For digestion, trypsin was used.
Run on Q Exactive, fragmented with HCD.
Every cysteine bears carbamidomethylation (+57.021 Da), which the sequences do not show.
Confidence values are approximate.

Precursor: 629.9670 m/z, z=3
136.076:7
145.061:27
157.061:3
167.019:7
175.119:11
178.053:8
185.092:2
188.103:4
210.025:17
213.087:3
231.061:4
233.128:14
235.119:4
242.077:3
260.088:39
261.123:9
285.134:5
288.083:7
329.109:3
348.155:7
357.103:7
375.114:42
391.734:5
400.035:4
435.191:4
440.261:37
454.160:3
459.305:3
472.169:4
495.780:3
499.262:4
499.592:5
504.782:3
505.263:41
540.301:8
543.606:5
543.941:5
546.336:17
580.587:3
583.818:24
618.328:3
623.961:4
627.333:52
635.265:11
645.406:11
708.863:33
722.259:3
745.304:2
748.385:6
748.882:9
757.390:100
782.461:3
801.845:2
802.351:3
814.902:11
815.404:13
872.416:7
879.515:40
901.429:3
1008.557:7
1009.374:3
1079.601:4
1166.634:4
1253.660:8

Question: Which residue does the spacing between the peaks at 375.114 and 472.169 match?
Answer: For a gap of 97.055, the match is proline (P), with residue mass 97.053.

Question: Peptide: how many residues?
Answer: The peptide is 18 residues long.

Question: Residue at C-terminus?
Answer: Residue: arginine (R).

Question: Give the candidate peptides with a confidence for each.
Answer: SGDDPYSSAEPHVSGVKR
Est. probability: 99%
Other possibilities: none

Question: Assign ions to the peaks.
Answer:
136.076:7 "immonium Y"
145.061:27 "b2+"
157.061:3 "n/a"
167.019:7 "n/a"
175.119:11 "y1+"
178.053:8 "n/a"
185.092:2 "int(DP-CO)"
188.103:4 "n/a"
210.025:17 "n/a"
213.087:3 "int(DP)"
231.061:4 "int(DD)"
233.128:14 "int(PY-CO)"
235.119:4 "int(PH)"
242.077:3 "b3-H2O+"
260.088:39 "b3+"
261.123:9 "int(PY)"
285.134:5 "n/a"
288.083:7 "int(GDD)"
329.109:3 "n/a"
348.155:7 "int(PYS)"
357.103:7 "b4-H2O+"
375.114:42 "b4+"
391.734:5 "y7++"
400.035:4 "n/a"
435.191:4 "int(PYSS)"
440.261:37 "y8++"
454.160:3 "b5-H2O+"
459.305:3 "y4+"
472.169:4 "b5+"
495.780:3 "y9-H2O++"
499.262:4 "n/a"
499.592:5 "n/a"
504.782:3 "y9++"
505.263:41 "n/a"
540.301:8 "y10++"
543.606:5 "y15+++"
543.941:5 "y15+++ isotope"
546.336:17 "y5+"
580.587:3 "n/a"
583.818:24 "y11++"
618.328:3 "y12-H2O++"
623.961:4 "precursor-H2O+++"
627.333:52 "y12++"
635.265:11 "int(PYSSAE)"
645.406:11 "y6+"
708.863:33 "y13++"
722.259:3 "b7+"
745.304:2 "n/a"
748.385:6 "y14-H2O++"
748.882:9 "y14-NH3++"
757.390:100 "y14++"
782.461:3 "y7+"
801.845:2 "n/a"
802.351:3 "n/a"
814.902:11 "y15++"
815.404:13 "y15++ isotope"
872.416:7 "y16++"
879.515:40 "y8+"
901.429:3 "n/a"
1008.557:7 "y9+"
1009.374:3 "b10+"
1079.601:4 "y10+"
1166.634:4 "y11+"
1253.660:8 "y12+"